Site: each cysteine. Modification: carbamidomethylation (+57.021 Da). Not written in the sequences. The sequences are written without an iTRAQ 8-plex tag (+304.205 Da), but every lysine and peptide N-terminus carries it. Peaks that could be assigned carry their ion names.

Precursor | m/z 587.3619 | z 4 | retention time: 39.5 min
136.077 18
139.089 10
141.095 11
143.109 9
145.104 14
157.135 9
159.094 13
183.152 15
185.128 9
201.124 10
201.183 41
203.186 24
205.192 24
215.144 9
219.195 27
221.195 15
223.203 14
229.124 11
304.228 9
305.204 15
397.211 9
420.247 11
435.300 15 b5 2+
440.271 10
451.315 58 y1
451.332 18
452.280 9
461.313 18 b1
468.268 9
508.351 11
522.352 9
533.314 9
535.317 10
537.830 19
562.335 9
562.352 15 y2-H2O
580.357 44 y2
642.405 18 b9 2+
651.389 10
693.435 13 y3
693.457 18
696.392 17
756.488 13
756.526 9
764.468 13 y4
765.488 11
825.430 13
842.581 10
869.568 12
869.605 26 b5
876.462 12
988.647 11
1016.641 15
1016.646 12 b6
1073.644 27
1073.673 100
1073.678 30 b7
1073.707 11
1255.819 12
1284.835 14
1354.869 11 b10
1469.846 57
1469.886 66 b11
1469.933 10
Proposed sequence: RPVVLFGPIADIALEK
Estimated confidence: 99%
Calculated mass: 2345.4296 Da
Explained intensity: 29%
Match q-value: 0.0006
Observed mass: 2345.418 Da
Stretches of unproven order: P2-L5, P8-I9

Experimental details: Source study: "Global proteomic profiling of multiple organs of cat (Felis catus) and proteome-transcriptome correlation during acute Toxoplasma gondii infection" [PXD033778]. Taxonomy: Felis catus. Conditions of this sample: time: 7 days post-infection. Digested with trypsin. Instrument for these spectra: TripleTOF 5600.